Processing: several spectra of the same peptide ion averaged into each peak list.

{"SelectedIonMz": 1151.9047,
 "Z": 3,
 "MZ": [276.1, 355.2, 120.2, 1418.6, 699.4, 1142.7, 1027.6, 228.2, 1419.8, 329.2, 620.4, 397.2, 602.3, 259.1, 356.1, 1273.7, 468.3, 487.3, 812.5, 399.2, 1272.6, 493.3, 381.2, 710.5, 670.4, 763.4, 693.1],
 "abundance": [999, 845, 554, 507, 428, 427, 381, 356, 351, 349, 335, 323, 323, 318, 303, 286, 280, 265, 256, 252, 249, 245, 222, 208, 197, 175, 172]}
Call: FQSSAVAALQEASEAYLVGLFEDTNLC[Carbamidomethyl]AIHAK
How sure: strong, 90%
PTMs: carbamidomethylation on C27; Chemical formula: C153H237N39O50S; Matched intensity: 67%; Bonds covered: 9 of 31; Stretches of unproven order: F1-Q2, S3-V6, A7-L20, F21-E22, T24-N25, C27-A28, H30-K32
Peak identities:
120.2 → immonium F
259.1 → b2-NH3
276.1 → b2
355.2 → y3
468.3 → y4
493.3 → a5
602.3 → b6-H2O or b12++
620.4 → b6
699.4 → y6
812.5 → y7
1027.6 → y9
1142.7 → y10
1272.6 → b13-H2O
1273.7 → b13-NH3
1418.6 → y12

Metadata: The sample originates from Zea mays. The fragmentation method was HCD. Expect fragment mass errors of up to 0.5 m/z.